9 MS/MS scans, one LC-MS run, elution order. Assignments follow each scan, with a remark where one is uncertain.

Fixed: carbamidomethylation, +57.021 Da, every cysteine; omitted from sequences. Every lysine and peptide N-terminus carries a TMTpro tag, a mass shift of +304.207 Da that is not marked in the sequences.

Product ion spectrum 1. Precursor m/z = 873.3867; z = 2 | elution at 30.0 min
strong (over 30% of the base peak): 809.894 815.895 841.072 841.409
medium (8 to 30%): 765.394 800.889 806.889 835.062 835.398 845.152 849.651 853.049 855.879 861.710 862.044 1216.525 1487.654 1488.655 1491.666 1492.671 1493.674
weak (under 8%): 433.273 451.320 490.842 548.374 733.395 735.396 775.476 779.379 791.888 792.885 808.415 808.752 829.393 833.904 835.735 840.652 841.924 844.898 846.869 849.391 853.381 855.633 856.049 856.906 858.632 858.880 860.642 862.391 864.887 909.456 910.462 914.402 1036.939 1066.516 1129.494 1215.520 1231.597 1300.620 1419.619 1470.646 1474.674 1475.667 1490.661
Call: QSSGASSS[+79.9663]SFSSSR
Confidence: 15%
Other contenders: QSSGASSSS[+79.9663]FSSSR - 10%; QSSGASSSSFS[+79.9663]SSR - 10%; QSSGASSSSFSS[+79.9663]SR - 10%
Peak assignments for the first candidate: {"433.273": "b1", "735.396": "b5", "864.887": "parent-NH3++", "909.456": "b7", "1215.520": "y13-H3PO4"}

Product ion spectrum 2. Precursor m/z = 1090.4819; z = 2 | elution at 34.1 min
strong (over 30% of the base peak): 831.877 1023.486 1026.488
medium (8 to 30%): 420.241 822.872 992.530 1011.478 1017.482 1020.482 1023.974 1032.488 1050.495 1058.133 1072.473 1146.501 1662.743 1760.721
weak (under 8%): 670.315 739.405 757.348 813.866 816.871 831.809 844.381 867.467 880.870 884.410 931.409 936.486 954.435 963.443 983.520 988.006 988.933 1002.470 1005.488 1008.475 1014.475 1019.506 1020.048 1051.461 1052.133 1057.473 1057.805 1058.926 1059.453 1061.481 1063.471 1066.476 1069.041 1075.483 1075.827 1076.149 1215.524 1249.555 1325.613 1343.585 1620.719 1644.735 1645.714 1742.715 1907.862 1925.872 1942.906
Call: DYRQS[+79.9663]SGASSSSFSSSR
Confidence: 98%
Mods: phosphorylation on S5; Formula: C79[13C]7H136N25[15N]2O37P; Backbone bonds with an ion: 8 of 16
Peak assignments: {"420.241": "b1", "670.315": "y6", "739.405": "b3", "757.348": "y7", "831.877": "y16-H3PO4++", "844.381": "y8", "867.467": "b4", "880.870": "y16++", "931.409": "y9", "936.486": "b5-H3PO4", "954.435": "b16-H3PO4++", "1146.501": "y12", "1215.524": "y13-H3PO4", "1249.555": "b8", "1343.585": "y14-H3PO4", "1662.743": "y16-H3PO4", "1742.715": "y16-H2O", "1760.721": "y16", "1907.862": "b16-H3PO4"}

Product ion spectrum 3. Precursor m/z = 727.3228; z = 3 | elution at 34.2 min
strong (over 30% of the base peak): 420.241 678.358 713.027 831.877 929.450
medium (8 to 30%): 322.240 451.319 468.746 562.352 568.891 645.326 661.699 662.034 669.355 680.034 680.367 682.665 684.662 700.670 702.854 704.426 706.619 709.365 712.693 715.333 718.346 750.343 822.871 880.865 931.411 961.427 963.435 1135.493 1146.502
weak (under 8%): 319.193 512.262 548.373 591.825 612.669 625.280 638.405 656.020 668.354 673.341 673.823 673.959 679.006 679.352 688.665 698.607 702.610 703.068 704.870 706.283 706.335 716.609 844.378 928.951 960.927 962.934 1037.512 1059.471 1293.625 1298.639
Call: DYRQS[+79.9663]SGASSSSFSSSR
Confidence: 90%
Mods: phosphorylation on S5; Formula: C79[13C]7H136N25[15N]2O37P; Backbone bonds with an ion: 5 of 16
Peak assignments: {"420.241": "b1", "468.746": "b5-H3PO4++", "512.262": "b6-H3PO4++", "625.280": "b8++", "831.877": "y16-H3PO4++", "844.378": "y8", "880.865": "y16++", "931.411": "y9", "1059.471": "y11", "1146.502": "y12"}

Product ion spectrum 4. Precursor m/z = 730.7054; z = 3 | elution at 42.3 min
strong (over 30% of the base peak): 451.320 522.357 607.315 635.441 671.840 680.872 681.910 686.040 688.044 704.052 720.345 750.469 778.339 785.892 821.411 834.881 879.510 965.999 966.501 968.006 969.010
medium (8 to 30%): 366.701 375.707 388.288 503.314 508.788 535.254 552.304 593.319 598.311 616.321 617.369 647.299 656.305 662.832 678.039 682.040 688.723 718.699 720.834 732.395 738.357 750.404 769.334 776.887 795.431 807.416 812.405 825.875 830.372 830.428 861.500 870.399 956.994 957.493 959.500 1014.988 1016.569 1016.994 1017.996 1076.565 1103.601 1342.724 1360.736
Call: RS[+79.9663]SDGSLSHEDLAK
Confidence: 80%
Other contenders: RSS[+79.9663]DGSLSHEDLAK - 15%
Peak assignments for the first candidate: {"366.701": "b4-H3PO4++", "451.320": "y1", "508.788": "y6++", "522.357": "y2", "535.254": "b7-H2O++", "552.304": "y7++", "607.315": "b9-H3PO4++", "617.369": "b3-H3PO4", "635.441": "y3", "647.299": "b9-H2O++", "656.305": "b9++", "671.840": "b10-H3PO4++", "680.872": "y10++", "732.395": "b4-H3PO4", "750.469": "y4", "769.334": "b11-H2O++", "778.339": "b11++", "785.892": "b12-H3PO4++", "821.411": "b13-H3PO4++", "825.875": "b12-H2O++", "830.372": "b4", "834.881": "b12++", "861.500": "y5-H2O", "870.399": "b13++", "879.510": "y5", "1016.569": "y6", "1076.565": "b8-H3PO4", "1103.601": "y7", "1342.724": "y10-H2O", "1360.736": "y10"}

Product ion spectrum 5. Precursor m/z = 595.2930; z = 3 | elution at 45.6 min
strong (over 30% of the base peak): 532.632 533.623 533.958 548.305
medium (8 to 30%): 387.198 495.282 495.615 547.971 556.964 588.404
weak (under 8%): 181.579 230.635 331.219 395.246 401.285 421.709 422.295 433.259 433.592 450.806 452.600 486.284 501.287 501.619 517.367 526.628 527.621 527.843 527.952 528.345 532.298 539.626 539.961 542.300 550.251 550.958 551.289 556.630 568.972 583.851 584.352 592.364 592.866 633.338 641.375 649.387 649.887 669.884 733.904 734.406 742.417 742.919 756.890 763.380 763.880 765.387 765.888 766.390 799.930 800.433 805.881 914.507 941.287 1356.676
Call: RLIRGPGENGEDS[+79.9663]
Confidence: 90%
Mods: phosphorylation on S13; Formula: C64[13C]7H120N21[15N]2O28P; Backbone bonds with an ion: 7 of 12
Peak assignments: {"422.295": "b4++", "450.806": "b5++", "527.843": "b7++", "528.345": "b7++ isotope", "583.851": "b8-NH3++", "592.364": "b8++", "592.866": "b8++ isotope", "649.387": "b9++", "649.887": "b9++ isotope", "733.904": "b11-NH3++", "734.406": "b11-NH3++ isotope", "742.417": "b11++", "799.930": "b12++", "800.433": "b12++ isotope", "941.287": "y9"}

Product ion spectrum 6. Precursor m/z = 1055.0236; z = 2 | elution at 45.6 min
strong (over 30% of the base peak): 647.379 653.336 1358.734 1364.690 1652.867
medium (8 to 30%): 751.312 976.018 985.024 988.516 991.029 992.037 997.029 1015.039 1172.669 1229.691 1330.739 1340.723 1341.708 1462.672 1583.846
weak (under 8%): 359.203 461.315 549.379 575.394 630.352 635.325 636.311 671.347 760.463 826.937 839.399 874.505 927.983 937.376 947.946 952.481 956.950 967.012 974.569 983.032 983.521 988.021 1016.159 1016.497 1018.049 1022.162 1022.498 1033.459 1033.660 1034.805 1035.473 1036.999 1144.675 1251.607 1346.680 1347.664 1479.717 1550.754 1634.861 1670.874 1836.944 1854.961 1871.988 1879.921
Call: RADLNQGIGEPQS[+79.9663]PSR
Confidence: 98%
Mods: phosphorylation on S13; Formula: C78[13C]7H143N26[15N]2O32P; Backbone bonds with an ion: 9 of 15
Peak assignments: {"359.203": "y3", "461.315": "b1", "630.352": "b3-NH3", "647.379": "b3", "653.336": "y6-H3PO4", "751.312": "y6", "760.463": "b4", "826.937": "b13-H3PO4++", "839.399": "y8-H3PO4", "874.505": "b5", "937.376": "y8", "952.481": "y9-H3PO4", "1144.675": "a8", "1172.669": "b8", "1229.691": "b9", "1251.607": "y12-H3PO4", "1330.739": "a10", "1340.723": "b10-H2O", "1341.708": "b10-NH3", "1358.734": "b10", "1364.690": "y13-H3PO4", "1462.672": "y13", "1479.717": "y14-H3PO4", "1550.754": "y15-H3PO4", "1583.846": "b12", "1652.867": "b13-H3PO4", "1836.944": "b15-H3PO4"}

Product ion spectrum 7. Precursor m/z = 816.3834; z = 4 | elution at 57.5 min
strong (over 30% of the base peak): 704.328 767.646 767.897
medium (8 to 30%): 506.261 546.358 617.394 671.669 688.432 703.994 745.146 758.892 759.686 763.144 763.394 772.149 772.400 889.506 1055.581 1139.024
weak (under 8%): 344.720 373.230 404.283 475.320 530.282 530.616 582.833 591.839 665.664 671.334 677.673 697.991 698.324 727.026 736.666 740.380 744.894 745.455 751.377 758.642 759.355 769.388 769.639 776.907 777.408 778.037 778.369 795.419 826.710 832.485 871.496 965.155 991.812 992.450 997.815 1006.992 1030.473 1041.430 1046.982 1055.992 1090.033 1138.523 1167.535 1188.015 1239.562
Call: VAAAAGSGPS[+79.9663]PPCS[+79.9663]PGHDRERQPLLDR
Confidence: 90%
Mods: phosphorylation on S10 and phosphorylation on S14; Formula: C124[13C]7H215N41[15N]2O48P2S; Backbone bonds with an ion: 11 of 26
Peak assignments: {"404.283": "b1", "475.320": "b2", "530.282": "y13+++", "530.616": "y13+++ isotope", "546.358": "b3", "582.833": "y9-H2O++", "591.839": "y9++", "617.394": "b4", "688.432": "b5", "703.994": "y17+++", "704.328": "y17+++ isotope", "745.455": "b6", "832.485": "b7", "871.496": "b8-H2O", "889.506": "b8", "1046.982": "y17-NH3++", "1055.581": "b10-H3PO4", "1138.523": "y19-H3PO4++"}

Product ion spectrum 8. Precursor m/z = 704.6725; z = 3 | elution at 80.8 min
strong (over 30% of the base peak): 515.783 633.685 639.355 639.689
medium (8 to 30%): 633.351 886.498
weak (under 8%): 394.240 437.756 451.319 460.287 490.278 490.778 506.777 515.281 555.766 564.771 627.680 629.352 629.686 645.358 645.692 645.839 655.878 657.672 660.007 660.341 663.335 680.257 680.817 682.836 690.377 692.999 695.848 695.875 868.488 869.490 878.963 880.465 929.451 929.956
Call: GS[+79.9663]LSRSSS[+79.9663]PVTELTAR
Confidence: 35%
Other contenders: GSLS[+79.9663]RSSS[+79.9663]PVTELTAR - 30%; GSLSRS[+79.9663]SS[+79.9663]PVTELTAR - 10%
Peak assignments for the first candidate: {"394.240": "b5-H3PO4++", "437.756": "b6-H3PO4++", "460.287": "y4", "564.771": "b8-H3PO4++", "690.377": "y6", "868.488": "y8-H2O", "869.490": "y8-NH3", "886.498": "y8"}

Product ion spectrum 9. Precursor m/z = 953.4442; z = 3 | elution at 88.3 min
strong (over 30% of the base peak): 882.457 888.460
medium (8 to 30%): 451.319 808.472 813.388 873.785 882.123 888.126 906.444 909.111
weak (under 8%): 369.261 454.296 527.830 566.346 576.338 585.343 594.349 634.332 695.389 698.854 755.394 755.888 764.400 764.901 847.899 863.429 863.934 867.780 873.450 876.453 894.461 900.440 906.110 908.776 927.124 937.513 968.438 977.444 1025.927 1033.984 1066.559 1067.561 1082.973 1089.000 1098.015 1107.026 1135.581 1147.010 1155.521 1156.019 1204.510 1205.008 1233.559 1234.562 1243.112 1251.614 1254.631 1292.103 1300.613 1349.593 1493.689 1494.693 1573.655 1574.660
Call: KTS[+79.9663]FDENDS[+79.9663]EELEDK
Confidence: 75%
Other contenders: KT[+79.9663]SFDENDS[+79.9663]EELEDK - 25%
Peak assignments for the first candidate: {"369.261": "b1++", "451.319": "y1", "454.296": "b3-H3PO4++", "527.830": "b4-H3PO4++", "566.346": "y2", "585.343": "b5-H3PO4++", "634.332": "b5++", "695.389": "y3", "698.854": "b6++", "764.400": "b8-H3PO4++", "764.901": "b8-H3PO4++ isotope", "808.472": "y4", "813.388": "b8++", "847.899": "b9-H3PO4++", "937.513": "y5", "1025.927": "b11++", "1066.559": "y6", "1067.561": "y6 isotope", "1098.015": "b13-H3PO4++", "1135.581": "y7-H3PO4", "1155.521": "b14-H3PO4++", "1204.510": "b14++", "1205.008": "b14++ isotope", "1233.559": "y7", "1234.562": "y7 isotope", "1573.655": "y10-H2O", "1574.660": "y10-H2O isotope"}

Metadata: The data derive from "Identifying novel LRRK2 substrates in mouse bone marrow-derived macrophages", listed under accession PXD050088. Species sampled: Mus musculus. Conditions of this sample: material: bone marrow-derived macrophages. The peptides come from proteins digested with trypsin. Fragmentation was carried out by CID, with Orbitrap Eclipse as the instrument.